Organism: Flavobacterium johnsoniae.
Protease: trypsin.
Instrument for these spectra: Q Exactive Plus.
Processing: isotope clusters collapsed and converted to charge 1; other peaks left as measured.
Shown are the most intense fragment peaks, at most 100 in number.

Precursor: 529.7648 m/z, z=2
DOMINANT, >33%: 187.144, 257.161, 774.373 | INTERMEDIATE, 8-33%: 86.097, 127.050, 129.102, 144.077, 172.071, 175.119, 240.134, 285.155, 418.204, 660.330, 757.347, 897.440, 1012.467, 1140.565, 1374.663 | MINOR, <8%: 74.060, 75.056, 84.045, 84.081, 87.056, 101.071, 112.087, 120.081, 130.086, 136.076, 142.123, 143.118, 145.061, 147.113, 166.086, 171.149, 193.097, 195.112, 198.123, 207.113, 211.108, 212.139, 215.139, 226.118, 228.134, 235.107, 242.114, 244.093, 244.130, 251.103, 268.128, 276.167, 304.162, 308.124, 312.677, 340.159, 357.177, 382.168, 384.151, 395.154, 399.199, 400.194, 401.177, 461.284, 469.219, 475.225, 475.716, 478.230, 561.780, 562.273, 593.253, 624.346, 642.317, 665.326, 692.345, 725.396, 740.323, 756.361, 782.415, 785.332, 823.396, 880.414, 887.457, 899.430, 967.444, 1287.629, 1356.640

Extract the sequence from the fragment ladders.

The neutral mass of the precursor (m/z 529.7648, 2+) is 1057.515 Da.

The y ions, taken from the C-terminus, build up from water plus a proton (19.018):
y1 175.119: +156.101 = R
y2 304.162: +129.043 = E
y3 418.204: +114.042 = N
y5 660.330: +242.126 = possibly E + L/I, or K + N (order not shown)
y6 774.373: +114.043 = N
y7 887.457: +113.084 = L/I
Remainder from the last y ion to MH+: 171.07 = N with the terminal +57.02

b ions, from the N-terminus, starting at a proton (1.007):
b1 172.071: +171.064 = N with the terminal +57.02
b2 285.155: +113.084 = L/I
b3 399.199: +114.044 = N

Putting the steps together: [Carbamidomethyl]-NLN[242.126 Da]NER. This is not a full sequence. Each L may be isoleucine.

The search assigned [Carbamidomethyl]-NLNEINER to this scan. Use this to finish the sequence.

The gap of 242.126 is EI, calculated 242.127.
Peptide mass: 1057.515 Da (calculated).

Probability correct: 90%
Assigned peaks: 175.119 is y(1); 304.162 is y(2); 418.204 is y(3); 660.330 is y(5); 774.373 is y(6); 887.457 is y(7); 172.071 is b(1); 285.155 is b(2); 399.199 is b(3); 400.194 is y(3)-H2O; 401.177 is y(3)-NH3; 642.317 is y(5)-H2O; 756.361 is y(6)-H2O; 757.347 is y(6)-NH3; 268.128 is b(2)-NH3; 382.168 is b(3)-NH3; 144.077 is a(1); 257.161 is a(2); 228.134 is internal LN; 244.093 is internal NE; 357.177 is internal LNE; 84.045 is E-H2O immonium; 86.097 is L/I immonium; 87.056 is N immonium; 112.087 is R-NH3 immonium